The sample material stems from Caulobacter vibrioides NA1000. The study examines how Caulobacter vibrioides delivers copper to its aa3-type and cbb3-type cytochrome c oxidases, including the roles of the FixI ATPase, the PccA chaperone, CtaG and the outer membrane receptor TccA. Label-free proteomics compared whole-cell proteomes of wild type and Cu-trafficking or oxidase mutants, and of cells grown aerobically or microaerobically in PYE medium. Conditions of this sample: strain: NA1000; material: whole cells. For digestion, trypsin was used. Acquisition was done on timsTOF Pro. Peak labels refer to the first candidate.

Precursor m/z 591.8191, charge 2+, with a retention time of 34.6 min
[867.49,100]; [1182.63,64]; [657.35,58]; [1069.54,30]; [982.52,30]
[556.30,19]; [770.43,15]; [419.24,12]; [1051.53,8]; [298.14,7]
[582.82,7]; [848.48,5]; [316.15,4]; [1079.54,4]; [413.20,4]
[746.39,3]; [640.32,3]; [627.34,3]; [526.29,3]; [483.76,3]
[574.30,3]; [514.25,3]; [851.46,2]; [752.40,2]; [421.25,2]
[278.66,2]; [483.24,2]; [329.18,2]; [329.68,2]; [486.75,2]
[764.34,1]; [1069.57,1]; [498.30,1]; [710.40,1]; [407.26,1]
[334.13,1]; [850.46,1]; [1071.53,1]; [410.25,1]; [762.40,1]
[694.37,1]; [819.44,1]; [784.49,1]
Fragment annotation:
y_7	867.49
p	1182.63
y_5	657.35
y_9	1069.54
y_8	982.52
y_4	556.30
y_6	770.43
y_3	419.24
y_9-H2O	1051.53
b_3-H2O	298.14
p-H2O++	582.82
b_3	316.15
b_4	413.20
b_7-H2O	746.39
y_5-NH3	640.32
b_6	627.34
b_5	526.29
y_8-NH3++	483.24
y_5++	329.18
y_7-NH3	850.46
Proposed peptide: LSDPITHMLR
ID confidence: 99%
Competing matches: none
Calculated monoisotopic mass: 1181.6227 Da; Precursor error: +0.8 ppm; Intensity explained: 90%; Cleavages seen: 7 of 9; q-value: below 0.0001; Organism: Caulobacter vibrioides; Measured neutral mass: 1181.624 Da; Order taken from the database: M8-R10